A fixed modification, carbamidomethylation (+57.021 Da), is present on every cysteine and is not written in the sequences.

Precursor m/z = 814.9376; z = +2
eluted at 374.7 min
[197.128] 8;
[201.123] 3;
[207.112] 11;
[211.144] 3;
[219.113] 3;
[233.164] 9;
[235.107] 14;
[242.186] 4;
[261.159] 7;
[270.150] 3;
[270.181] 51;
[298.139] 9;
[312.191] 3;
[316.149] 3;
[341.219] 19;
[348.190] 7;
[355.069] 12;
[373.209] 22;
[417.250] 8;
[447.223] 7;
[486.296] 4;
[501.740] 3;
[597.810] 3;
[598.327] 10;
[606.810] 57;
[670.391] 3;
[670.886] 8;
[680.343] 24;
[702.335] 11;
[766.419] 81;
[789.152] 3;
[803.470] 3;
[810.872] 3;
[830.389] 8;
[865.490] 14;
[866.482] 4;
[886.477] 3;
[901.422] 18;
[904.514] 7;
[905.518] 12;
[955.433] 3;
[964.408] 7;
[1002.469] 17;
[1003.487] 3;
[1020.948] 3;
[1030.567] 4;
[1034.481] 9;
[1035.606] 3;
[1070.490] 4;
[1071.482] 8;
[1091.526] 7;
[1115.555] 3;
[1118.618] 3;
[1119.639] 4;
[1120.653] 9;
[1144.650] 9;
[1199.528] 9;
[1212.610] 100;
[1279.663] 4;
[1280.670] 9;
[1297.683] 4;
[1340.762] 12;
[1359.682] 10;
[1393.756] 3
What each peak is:
  211.144 int(PL)
  233.164 int(LF-CO)
  242.186 a2
  261.159 int(LF)
  270.181 b2
  312.191 int(PLT)
  417.250 b3
  501.740 y8(2+)
  597.810 y10-H2O(2+)
  606.810 y10(2+)
  680.343 y11(2+)
  702.335 y5
  830.389 y6
  901.422 y7
  1002.469 y8
  1115.555 y9
  1212.610 y10
  1359.682 y11
Best candidate: (carb)-LLFPLTAQHENFR
Confidence: very strong
Other possibilities: none in contention
Mods: carbamylation on the N-terminus
Molecular formula: C75H113N21O20
Calculated mass: 1627.8471 Da
Explained intensity: 46%
Protein: Ubiquitin carboxyl-terminal hydrolase isozyme L1 (UCHL1, P09936)
Location: 51-63
Observed mass: 1627.861 Da

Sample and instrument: The sample was taken from Homo sapiens. Conditions of this sample: material: cell lysate tryptic digest; method: 1D RP UHPLC-MS/MS, 600 min gradient. Peptides were fragmented with HCD.